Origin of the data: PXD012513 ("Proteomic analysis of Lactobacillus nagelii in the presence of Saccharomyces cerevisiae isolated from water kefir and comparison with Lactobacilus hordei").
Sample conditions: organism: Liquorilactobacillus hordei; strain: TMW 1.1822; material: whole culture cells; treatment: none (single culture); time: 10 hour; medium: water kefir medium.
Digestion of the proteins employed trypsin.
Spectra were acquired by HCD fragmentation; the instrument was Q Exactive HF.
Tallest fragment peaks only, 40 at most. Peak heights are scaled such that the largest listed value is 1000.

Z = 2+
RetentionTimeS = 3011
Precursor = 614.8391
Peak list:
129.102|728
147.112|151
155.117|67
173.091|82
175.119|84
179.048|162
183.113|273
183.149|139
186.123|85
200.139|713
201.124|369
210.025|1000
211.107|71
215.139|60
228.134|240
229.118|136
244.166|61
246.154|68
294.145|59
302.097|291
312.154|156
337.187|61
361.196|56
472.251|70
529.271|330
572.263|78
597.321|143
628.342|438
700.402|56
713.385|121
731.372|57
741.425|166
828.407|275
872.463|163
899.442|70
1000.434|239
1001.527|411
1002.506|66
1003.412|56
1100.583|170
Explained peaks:
mz,ion
175.119,y1
246.154,y2
472.251,y4
529.271,y5
628.342,y6
700.402,b6
741.425,y7
872.463,y8
1100.583,y10
Hits:
1. KVEMIVGPEAR (confidence 99%)
Calculated monoisotopic mass: 1227.6645 Da
Protein match: Adenine phosphoribosyltransferase (apt, A0A3Q8CCK5)
Position in protein: 50-60
Protein's organism: Liquorilactobacillus hordei
Order taken from the database: V2-E3, P8-E9